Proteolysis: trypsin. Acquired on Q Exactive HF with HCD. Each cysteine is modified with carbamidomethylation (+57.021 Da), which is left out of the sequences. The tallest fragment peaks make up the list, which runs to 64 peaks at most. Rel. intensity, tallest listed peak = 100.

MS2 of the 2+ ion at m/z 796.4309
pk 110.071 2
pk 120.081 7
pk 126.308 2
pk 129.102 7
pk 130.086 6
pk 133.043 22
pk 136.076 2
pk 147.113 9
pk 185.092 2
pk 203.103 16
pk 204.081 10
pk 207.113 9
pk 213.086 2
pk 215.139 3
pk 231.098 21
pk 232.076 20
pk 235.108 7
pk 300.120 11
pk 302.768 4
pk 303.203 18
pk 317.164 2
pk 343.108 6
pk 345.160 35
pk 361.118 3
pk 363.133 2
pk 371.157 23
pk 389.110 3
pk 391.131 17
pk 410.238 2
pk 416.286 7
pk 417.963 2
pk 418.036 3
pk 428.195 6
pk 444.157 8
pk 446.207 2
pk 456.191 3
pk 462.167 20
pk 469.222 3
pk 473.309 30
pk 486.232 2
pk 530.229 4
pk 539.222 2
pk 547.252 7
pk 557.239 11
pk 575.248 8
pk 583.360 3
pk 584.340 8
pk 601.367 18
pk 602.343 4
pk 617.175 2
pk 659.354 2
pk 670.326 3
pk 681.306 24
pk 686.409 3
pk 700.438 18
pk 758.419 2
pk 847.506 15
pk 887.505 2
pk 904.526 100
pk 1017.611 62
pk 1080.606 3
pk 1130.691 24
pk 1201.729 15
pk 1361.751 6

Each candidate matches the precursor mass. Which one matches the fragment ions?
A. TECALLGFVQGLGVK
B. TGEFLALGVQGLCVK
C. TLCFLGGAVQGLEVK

Answer: A

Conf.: confident, 99%
Labelled peaks: 120.081 (imm. F), 129.102 (y1-H2O), 130.086 (y1-NH3), 133.043 (imm. C(cam)), 147.113 (y1), 203.103 (a2), 204.081 (int CA-CO), 213.086 (b2-H2O), 231.098 (b2), 232.076 (int CA), 303.203 (y3), 343.108 (int ECA-H2O), 345.160 (int CAL), 361.118 (int ECA), 363.133 (a3), 391.131 (b3), 416.286 (y4), 444.157 (b4-H2O), 462.167 (b4), 473.309 (y5), 547.252 (a5), 557.239 (b5-H2O), 575.248 (b5), 584.340 (y6-NH3), 601.367 (y6), 670.326 (b6-H2O), 700.438 (y7), 847.506 (y8), 887.505 (y9-NH3), 904.526 (y9), 1017.611 (y10), 1130.691 (y11), 1201.729 (y12), 1361.751 (y13)